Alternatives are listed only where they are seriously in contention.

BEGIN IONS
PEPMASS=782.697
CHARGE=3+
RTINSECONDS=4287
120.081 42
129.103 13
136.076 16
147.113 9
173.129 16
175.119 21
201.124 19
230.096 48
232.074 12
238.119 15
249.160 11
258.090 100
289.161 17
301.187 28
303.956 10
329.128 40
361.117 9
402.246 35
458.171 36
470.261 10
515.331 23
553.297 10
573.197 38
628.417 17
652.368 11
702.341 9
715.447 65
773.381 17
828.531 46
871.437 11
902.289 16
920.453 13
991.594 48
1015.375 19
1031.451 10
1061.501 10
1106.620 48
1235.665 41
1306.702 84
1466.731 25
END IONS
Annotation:
  147.113 y1 +K
  301.187 y3 +PG
  702.341 y7
  773.381 y8 +A
  920.453 y9 +F
  902.289 b7
  1015.375 b8 +L
  129.103 y1-H2O
  120.081 F immonium
Leading candidate: C[Pyro-carbamidomethyl]HDFQC[Carbamidomethyl]ALLANLFASEGQPGK
Conf.: speculative, 35%
Lower-ranked matches: none in contention
Measured neutral mass: 2345.069 Da

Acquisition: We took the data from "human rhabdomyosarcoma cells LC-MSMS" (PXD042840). Species: Homo sapiens. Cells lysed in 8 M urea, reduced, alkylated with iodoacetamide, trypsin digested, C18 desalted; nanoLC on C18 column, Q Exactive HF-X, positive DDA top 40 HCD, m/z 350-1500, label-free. The sample: run type: blank. Digestion of the proteins employed trypsin. Method used for fragmentation: HCD.